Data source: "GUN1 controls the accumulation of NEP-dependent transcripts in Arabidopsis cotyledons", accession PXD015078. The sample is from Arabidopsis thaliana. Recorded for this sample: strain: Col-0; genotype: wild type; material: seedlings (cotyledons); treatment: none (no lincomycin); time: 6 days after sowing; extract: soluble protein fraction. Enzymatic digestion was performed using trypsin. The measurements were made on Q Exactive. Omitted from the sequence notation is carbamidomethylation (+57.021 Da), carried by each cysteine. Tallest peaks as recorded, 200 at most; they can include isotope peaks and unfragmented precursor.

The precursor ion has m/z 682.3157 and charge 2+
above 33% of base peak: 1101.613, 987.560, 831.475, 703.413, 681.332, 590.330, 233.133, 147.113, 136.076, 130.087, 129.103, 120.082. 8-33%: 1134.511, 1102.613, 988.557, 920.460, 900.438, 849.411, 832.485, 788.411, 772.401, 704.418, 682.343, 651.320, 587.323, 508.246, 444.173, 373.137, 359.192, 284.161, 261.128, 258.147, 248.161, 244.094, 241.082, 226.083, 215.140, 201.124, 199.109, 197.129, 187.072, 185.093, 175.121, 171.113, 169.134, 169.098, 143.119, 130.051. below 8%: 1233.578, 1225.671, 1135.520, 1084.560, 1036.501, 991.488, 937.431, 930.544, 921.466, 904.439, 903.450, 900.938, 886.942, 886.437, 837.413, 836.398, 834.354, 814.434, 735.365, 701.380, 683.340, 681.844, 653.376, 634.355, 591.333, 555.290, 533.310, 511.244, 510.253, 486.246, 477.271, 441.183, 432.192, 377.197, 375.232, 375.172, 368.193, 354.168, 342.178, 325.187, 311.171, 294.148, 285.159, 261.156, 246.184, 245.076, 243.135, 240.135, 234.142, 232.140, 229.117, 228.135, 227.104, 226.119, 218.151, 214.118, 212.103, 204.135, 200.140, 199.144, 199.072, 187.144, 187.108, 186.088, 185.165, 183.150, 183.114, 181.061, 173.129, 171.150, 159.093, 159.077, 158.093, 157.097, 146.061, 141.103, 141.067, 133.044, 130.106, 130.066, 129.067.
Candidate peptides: {"(ac)-SENAANNIMETK": "99%"}
Modifications: acetylation on the N-terminus | Intensity explained: 22% | Bonds covered: 9 of 11 | Source protein: Ribose-phosphate pyrophosphokinase 4 (PRS4, Q680A5) | Position in protein: 2-13 | Measured neutral mass: 1362.617 Da
Fragment assignments:
129.103: y_1-H2O
130.051: b_1
130.087: y_1-NH3
147.113: y_1
241.082: b_2-H2O
248.161: y_2
359.192: y_3-H2O
368.193: y_6²⁺
373.137: b_3
377.197: y_3
444.173: b_4
508.246: y_4
735.365: y_6
849.411: y_7
920.460: y_8
921.466: y_8 M+1
991.488: y_9